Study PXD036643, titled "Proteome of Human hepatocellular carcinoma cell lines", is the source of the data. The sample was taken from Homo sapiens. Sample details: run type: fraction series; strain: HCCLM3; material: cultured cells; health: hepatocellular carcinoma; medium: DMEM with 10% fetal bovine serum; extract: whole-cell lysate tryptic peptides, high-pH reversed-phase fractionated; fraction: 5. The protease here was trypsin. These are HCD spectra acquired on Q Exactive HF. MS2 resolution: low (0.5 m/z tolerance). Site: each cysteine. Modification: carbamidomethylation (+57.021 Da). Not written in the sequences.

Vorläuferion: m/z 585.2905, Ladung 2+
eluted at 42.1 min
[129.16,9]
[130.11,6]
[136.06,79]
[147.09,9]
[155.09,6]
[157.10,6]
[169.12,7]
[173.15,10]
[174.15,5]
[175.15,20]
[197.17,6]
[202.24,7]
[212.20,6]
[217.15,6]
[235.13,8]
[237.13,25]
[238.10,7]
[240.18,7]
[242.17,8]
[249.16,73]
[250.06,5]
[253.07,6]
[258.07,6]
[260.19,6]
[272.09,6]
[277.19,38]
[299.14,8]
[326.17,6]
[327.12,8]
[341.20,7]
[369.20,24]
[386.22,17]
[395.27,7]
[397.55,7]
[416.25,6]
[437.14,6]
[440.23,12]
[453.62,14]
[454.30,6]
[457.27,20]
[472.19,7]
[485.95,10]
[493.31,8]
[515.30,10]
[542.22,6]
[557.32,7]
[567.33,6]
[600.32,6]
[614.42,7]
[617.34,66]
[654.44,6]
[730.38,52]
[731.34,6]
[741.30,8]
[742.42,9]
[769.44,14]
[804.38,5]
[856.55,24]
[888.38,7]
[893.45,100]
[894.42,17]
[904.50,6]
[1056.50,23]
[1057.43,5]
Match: IYYLCAPNR
Estimated confidence: confident
Modified residues: only the fixed ones
Elemental formula: C53H80N14O14S
Calculated monoisotopic mass: 1168.5699 Da
Error: -3.0 ppm
Share of listed intensity explained: 61%
Protein: Heat shock protein 75 kDa, mitochondrial (TRAP1, Q12931)
Protein's organism: Homo sapiens
Order not fixed by the main ion series: P7-N8
Annotation:
136.06 immonium Y
157.10 y1-H2O
175.15 y1
249.16 a2
260.19 b2-NH3
272.09 y2-NH3
277.19 b2
369.20 y3-NH3
386.22 y3
440.23 b3
457.27 y4
600.32 y5-NH3
617.34 y5
730.38 y6
731.34 y6 isotope
893.45 y7
894.42 y7 isotope
1056.50 y8
1057.43 y8 isotope